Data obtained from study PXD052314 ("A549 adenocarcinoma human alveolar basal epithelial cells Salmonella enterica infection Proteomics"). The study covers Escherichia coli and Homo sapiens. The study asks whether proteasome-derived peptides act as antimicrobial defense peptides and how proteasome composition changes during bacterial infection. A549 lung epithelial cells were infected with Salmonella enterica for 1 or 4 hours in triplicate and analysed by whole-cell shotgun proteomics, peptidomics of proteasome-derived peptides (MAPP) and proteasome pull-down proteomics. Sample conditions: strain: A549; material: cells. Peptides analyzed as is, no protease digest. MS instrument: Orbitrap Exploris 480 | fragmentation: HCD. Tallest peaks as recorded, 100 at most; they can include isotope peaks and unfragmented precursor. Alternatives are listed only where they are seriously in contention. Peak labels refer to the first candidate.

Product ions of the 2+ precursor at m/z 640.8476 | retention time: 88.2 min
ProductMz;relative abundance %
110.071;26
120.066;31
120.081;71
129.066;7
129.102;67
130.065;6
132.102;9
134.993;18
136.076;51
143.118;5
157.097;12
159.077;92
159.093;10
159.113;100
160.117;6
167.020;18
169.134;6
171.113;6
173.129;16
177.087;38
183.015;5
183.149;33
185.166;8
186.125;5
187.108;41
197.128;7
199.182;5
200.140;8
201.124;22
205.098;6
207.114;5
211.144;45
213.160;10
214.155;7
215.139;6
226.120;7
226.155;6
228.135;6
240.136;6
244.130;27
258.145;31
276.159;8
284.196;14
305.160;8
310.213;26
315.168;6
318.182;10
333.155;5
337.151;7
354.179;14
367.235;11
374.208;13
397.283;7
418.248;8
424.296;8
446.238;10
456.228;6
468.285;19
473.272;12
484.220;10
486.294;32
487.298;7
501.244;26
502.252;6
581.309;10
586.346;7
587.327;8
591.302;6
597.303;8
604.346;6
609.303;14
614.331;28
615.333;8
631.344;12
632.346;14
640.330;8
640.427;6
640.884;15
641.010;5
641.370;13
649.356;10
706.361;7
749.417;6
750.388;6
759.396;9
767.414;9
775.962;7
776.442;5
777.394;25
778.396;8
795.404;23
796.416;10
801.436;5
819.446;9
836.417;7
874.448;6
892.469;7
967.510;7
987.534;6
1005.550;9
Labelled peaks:
mz,ion
120.066,y1 +T
177.087,y2 +G
276.159,y3 +V
486.294,y5 +PL
649.356,y6 +Y
187.108,b2 +SV
244.130,b3 +G
315.168,b4 +A
632.346,b7 +GFL
795.404,b8 +Y
892.469,b9 +P
1005.550,b10 +L
159.077,y2-H2O
258.145,y3-H2O
468.285,y5-H2O
631.344,y6-H2O
226.120,b3-H2O
354.179,b5-H2O
501.244,b6-H2O
614.331,b7-H2O
777.394,b8-H2O
874.448,b9-H2O
987.534,b10-H2O
159.113,a2
604.346,a7
767.414,a8
129.066,internal GA
129.102,internal VG-CO
157.097,internal VG
183.149,internal PL-CO
185.166,internal LV-CO
205.098,internal GF
211.144,internal PL
213.160,internal LV
228.135,internal VGA
310.213,internal PLV
318.182,internal GFL
333.155,internal GAGF
367.235,internal PLVG
374.208,internal LYP
120.081,imm. F
136.076,imm. Y
160.117,a2 isotope
487.298,y5 isotope
502.252,b6-H2O isotope
615.333,b7-H2O isotope
778.396,b8-H2O isotope
Likeliest peptide: SVGAGFLYPLVGT
Reliability: near certain
Modified residues: none
Elemental formula: C61H93N13O17
Bond coverage: 9 of 12
Stretches of unproven order: S1-V2, G5-L7